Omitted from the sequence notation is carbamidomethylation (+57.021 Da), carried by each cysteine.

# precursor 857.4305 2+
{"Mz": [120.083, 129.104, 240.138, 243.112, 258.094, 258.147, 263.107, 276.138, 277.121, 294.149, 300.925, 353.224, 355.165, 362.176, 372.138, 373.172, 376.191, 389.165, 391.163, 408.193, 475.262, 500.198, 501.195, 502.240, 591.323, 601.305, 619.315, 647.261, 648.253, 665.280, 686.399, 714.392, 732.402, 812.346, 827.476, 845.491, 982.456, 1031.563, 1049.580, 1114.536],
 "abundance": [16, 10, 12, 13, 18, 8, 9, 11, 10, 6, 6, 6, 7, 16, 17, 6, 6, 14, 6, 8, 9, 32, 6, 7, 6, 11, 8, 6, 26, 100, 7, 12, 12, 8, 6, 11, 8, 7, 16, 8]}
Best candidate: EKDFVILGFPCNQF
ID confidence: 99%
Formula: C80H116N18O22S
Matched intensity: 87%
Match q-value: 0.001
Observed mass: 1712.846 Da
Cleavage: one end was not made by the enzyme
Order taken from the database: E1-K2, F4-V5, P10-C11, Q13-F14
Assigned peaks: F immonium (120.083); b2-H2O (240.138); internal-NQ (243.112); internal-PC (258.094); b2 (258.147); internal-DF (263.107); y2-H2O (276.138); y2-NH3 (277.121); y2 (294.149); b3-H2O (355.165); internal-DFV (362.176); internal-PCN (372.138); b3 (373.172); y3-NH3 (391.163); y3 (408.193); internal-DFVI (475.262); internal-PCNQ (500.198); b4-H2O (502.240); a5 (591.323); b5-H2O (601.305); b5 (619.315); y5-NH3 (648.253); y5 (665.280); b6-H2O (714.392); b6 (732.402); y6 (812.346); b7-H2O (827.476); b7 (845.491); y8 (982.456); b9-H2O (1031.563); b9 (1049.580)

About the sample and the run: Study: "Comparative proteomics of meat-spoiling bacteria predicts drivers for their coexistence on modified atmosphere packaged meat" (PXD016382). Proteins were subjected to digestion with trypsin. The spectra come from Q Exactive HF-X, and fragmentation was by HCD.